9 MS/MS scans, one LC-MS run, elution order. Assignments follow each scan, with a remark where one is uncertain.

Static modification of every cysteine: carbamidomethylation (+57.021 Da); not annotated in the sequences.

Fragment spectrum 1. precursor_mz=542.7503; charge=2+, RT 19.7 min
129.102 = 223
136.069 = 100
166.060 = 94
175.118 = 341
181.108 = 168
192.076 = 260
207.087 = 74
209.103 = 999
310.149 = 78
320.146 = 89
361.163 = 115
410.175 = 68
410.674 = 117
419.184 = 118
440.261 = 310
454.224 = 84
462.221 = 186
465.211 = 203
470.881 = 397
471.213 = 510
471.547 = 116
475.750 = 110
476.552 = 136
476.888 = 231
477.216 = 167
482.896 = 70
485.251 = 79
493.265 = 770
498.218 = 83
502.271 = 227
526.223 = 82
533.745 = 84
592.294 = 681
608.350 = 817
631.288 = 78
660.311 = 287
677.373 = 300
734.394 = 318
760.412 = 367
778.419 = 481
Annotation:
y1 +R: 175.12
y4 +PAP: 440.26
y6 +PA: 608.35
b2 +AH: 209.10
b3 +T: 310.15
y7-98: 677.37
y8-98: 778.42
a2: 181.11
p-18^2+: 533.75
Assignment: AHTS(+79.97)PAPAPR, probability 99%

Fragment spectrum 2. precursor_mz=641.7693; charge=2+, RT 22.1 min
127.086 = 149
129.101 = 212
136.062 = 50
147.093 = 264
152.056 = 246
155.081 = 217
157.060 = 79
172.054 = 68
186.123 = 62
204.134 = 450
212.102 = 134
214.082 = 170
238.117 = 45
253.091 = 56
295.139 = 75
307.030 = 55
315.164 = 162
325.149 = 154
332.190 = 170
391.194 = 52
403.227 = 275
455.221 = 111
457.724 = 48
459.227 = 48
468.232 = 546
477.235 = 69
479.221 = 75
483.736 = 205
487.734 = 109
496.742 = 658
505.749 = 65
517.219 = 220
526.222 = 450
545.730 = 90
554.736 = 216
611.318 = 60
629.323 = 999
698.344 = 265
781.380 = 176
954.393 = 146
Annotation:
y2 +GK: 204.13
y3 +Q: 332.19
y4 +A: 403.23
y6 +PE: 629.32
y6^2+: 315.16
y9 +GTS(+79.97): 954.39
y10^2+ +P: 526.22
y11^2+ +G: 554.74
y1-18: 129.10
y2-18: 186.12
y6-18: 611.32
y7-98: 698.34
y10-98^2+: 477.24
y10-18^2+: 517.22
y11-98^2+: 505.75
y11-18^2+: 545.73
b2-18: 157.06
b3-18: 214.08
int GP-28: 127.09
int GP: 155.08
int GPG: 212.10
Assignment: SSGPGTS(+79.97)PEAQGK, probability 98%

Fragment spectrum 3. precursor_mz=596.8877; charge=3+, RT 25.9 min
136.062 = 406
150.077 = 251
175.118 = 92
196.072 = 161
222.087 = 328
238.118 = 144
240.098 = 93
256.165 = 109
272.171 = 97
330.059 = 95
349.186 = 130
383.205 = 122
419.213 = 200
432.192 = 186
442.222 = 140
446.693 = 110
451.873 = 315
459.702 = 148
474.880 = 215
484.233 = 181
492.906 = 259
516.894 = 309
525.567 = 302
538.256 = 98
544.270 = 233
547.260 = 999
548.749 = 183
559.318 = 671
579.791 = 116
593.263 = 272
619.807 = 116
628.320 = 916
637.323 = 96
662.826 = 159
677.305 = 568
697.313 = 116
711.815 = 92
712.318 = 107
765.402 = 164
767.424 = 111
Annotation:
y1 +R: 175.12
y3 +SS: 349.19
y5 +PI: 559.32
y7^2+ +HS(+79.97): 432.19
y10^2+ +GQH: 593.26
y12^2+ +PA: 677.31
y12^3+: 451.87
y7-98: 765.40
y7-98^2+: 383.21
y10-98^2+: 544.27
y11-98^2+: 579.79
y12-98^2+: 628.32
y13-98^2+: 711.82
y13-98^2+ isotope: 712.32
Assignment: S(+79.97)TS(+79.97)PAGQHHS(+79.97)PISSR, probability 85%; alternatively ST(+79.97)S(+79.97)PAGQHHS(+79.97)PISSR, probability 15%
These differ only in where the modification sits.

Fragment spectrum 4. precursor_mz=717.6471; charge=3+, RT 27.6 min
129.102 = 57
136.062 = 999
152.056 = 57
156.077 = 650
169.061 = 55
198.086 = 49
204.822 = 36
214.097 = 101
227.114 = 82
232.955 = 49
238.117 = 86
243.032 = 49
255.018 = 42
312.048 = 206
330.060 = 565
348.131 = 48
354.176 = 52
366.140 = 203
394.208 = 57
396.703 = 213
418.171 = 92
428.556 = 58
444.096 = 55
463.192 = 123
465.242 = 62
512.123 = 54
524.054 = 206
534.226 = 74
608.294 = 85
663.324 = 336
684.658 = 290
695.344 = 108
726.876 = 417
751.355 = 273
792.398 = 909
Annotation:
y1 +H: 156.08
y2 +A: 227.11
y7: 695.34
y8 +P: 792.40
y8^2+: 396.70
y12^2+: 608.29
y15^2+ +SQA: 751.36
b2-18: 169.06
int PPAQ: 394.21
int PPAQA: 465.24
Assignment: EGQS(+79.97)PASQAGTQHPPAQATAH, probability 90%

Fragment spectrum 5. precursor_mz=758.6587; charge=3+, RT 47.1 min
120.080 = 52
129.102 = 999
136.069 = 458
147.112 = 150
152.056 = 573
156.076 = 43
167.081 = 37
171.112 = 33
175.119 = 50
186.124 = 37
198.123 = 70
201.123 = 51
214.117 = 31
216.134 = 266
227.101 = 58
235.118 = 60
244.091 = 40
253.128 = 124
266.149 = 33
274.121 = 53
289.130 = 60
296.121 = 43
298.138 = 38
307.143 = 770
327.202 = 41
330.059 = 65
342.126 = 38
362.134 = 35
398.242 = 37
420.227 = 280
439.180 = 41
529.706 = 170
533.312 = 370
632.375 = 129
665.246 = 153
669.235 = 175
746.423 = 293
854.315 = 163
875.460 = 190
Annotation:
y1 +K: 147.11
y2 +C: 307.14
y3 +I: 420.23
y4 +L: 533.31
y5 +V: 632.38
y6 +N: 746.42
y7 +E: 875.46
b2 +SK: 216.13
y1-18: 129.10
y2-18: 289.13
b2-18: 198.12
int NVL: 327.20
int PED: 342.13
int PPED: 439.18
int PPEDDD: 669.24
Assignment: SKPPEDDDANS(+79.97)YENVLICK, probability 75%; alternatively S(+79.97)KPPEDDDANSYENVLICK, probability 10%
These differ only in where the modification sits.

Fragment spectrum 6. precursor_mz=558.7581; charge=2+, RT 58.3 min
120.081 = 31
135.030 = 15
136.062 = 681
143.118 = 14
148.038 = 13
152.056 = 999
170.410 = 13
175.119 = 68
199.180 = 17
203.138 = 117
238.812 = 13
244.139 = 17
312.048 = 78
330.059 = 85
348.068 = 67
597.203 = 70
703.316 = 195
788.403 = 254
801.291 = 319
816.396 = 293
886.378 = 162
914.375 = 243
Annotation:
y2 +LA: 203.14
b2 +RS: 244.14
b5 +S(+79.97)AD: 597.20
b7 +FG: 801.29
b8 +L: 914.38
b7-98: 703.32
b8-98: 816.40
a8: 886.38
immonium F: 120.08
Assignment: RSS(+79.97)ADFGLLA, probability 80%; alternatively RS(+79.97)SADFGLLA, probability 5%
These differ only in where the modification sits.

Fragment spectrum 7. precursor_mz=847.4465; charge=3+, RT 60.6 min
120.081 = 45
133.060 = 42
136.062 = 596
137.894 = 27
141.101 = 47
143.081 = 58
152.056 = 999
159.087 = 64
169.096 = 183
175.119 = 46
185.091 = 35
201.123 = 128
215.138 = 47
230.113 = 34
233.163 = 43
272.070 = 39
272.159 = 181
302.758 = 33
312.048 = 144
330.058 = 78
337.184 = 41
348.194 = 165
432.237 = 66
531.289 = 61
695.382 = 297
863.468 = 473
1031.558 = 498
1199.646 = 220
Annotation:
y1 +R: 175.12
y7: 695.38
y7^2+: 348.19
y9 +PA: 863.47
y9^2+: 432.24
y11 +PA: 1031.56
y13 +PA: 1199.65
b2 +SL: 201.12
b3 +A: 272.16
int PA-28: 141.10
int PA: 169.10
int PS: 185.09
int PAPA: 337.18
Assignment: SLALPSPPAVAVAS(+79.97)PAPAPAPSPAPAR, probability 45%; alternatively SLALPS(+79.97)PPAVAVASPAPAPAPSPAPAR, probability 45%
These differ only in where the modification sits.

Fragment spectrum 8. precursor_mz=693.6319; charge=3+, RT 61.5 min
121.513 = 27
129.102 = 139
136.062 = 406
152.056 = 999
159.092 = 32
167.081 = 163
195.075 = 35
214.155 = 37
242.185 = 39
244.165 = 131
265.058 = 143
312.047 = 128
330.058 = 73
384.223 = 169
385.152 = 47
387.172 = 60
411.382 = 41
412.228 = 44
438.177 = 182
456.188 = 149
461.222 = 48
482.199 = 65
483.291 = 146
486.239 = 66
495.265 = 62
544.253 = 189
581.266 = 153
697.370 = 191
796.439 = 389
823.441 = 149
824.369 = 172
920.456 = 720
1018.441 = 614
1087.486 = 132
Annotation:
y2 +PK: 244.17
y4 +AS(+79.97): 482.20
y5 +V: 581.27
y7 +GW: 824.37
y8^2+ +P: 461.22
b2 +LK: 242.19
y1-18: 129.10
y4-98: 384.22
y5-98: 483.29
y8-98: 823.44
y8-98^2+: 412.23
y10-98: 1087.49
y10-98^2+: 544.25
b7-98: 697.37
b8-98: 796.44
int PSMA: 387.17
int PSMAV: 486.24
immonium W: 159.09
Assignment: LKS(+79.97)PSMAVPS(+79.97)PGWVAS(+79.97)PK, probability 75%; alternatively LKSPS(+79.97)MAVPS(+79.97)PGWVAS(+79.97)PK, probability 10%
These differ only in where the modification sits.

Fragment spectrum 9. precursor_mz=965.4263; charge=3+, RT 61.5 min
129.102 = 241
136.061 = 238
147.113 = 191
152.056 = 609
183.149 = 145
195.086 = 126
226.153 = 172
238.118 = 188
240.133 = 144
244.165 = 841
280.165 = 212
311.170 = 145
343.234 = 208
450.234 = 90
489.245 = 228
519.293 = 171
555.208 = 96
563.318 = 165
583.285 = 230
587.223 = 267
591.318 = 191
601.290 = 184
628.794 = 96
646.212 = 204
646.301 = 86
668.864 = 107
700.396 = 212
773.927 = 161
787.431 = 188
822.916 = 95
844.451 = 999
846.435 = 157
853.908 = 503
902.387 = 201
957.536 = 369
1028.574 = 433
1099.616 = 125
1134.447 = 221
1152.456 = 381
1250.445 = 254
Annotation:
y1 +K: 147.11
y2 +P: 244.17
y3 +V: 343.23
y8: 700.40
y9 +S: 787.43
y10 +G: 844.45
y11 +L: 957.54
y12 +A: 1028.57
y13 +A: 1099.62
y18^2+: 822.92
b11: 1250.45
y1-18: 129.10
y2-18: 226.15
y16-98^2+: 668.86
y18-98^2+: 773.93
b6-98: 646.21
b11-98: 1152.46
int PAA: 240.13
int PAAA: 311.17
Assignment: T(+79.97)EN(+0.98)GTCPSPPQPLS(+79.97)PAAALGSGSAAAVPK, probability 90%

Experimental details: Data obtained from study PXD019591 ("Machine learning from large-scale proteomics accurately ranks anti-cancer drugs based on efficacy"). The sample was obtained from Homo sapiens. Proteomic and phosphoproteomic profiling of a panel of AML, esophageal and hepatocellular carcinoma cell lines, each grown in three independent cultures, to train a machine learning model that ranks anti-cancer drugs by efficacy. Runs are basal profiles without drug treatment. Conditions of this sample: material: cancer cell line. Protein cleavage by trypsin. Spectrometer: Q Exactive Plus.